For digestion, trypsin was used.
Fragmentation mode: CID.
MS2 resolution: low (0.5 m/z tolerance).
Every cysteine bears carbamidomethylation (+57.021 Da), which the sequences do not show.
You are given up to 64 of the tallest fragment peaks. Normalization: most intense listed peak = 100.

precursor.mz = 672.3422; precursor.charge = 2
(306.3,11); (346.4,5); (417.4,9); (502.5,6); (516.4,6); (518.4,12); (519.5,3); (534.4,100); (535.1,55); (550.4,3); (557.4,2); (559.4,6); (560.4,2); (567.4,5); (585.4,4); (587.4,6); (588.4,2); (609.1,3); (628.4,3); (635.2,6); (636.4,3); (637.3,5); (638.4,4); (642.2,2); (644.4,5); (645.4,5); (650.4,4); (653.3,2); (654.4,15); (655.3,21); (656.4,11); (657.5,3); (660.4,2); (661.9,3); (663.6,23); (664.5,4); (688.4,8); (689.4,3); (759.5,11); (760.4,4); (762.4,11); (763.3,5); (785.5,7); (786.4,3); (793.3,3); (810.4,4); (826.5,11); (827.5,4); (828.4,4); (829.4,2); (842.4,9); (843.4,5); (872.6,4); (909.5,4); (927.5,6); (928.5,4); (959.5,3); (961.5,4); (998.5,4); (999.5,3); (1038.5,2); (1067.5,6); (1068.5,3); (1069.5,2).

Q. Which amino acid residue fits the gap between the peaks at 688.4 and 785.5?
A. The distance between the peaks is 97.1, which fits the residue mass of proline (P), 97.1.

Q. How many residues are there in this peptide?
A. 13 residues long.

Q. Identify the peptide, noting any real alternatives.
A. YLPGAGPAVPDMR
Probability: 90%

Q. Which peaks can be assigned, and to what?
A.
y11 2+	534.4
prec-H2O 2+	663.6
y4	518.4
y2	306.3
b9	826.5
y8	842.4
y6	688.4
y7	785.5
y11	1067.5
b6	559.4
y8 isotope	843.4
a3	346.4
b9 isotope	827.5
y7 isotope	786.4
y11 isotope	1068.5
y4 isotope	519.5
y6 isotope	689.4
a7	628.4
b11	1038.5
b6 isotope	560.4

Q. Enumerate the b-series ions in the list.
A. b6, b9 and b11.

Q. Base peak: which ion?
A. That's y11 2+ at m/z 534.4, in other words the last 11 residues (PGAGPAVPDMR), charge 2+.